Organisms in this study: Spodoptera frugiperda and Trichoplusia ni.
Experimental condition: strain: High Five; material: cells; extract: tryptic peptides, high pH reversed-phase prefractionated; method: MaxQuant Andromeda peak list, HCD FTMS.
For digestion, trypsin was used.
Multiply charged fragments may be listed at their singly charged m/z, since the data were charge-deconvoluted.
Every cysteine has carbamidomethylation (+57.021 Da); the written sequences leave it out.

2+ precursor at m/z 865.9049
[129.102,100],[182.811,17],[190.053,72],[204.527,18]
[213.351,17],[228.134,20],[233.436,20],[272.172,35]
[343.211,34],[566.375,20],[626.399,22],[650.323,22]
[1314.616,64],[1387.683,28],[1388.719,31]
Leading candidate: (+42.01)-M(+15.99)VQDGDGAASDGLIAPR, 0.90
Molecular formula: C70H115N21O28S
Precursor mass error: +0.7 ppm
Explained intensity: 35%
Bond coverage: 4 of 16
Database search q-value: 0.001
Protein: Actin-associated protein FAM107A (LOC113502409, A0A7E5WGF1)
Protein positions: 1-17
Taxon: Trichoplusia ni
Measured neutral mass: 1729.795 Da
Residues whose order the peaks leave open: V2-D11, G12-I14, P16-R17
Labelled peaks: 190.053 [b1] | 272.172 [y2] | 343.211 [y3] | 626.399 [y6] | 228.134 [internal VQ]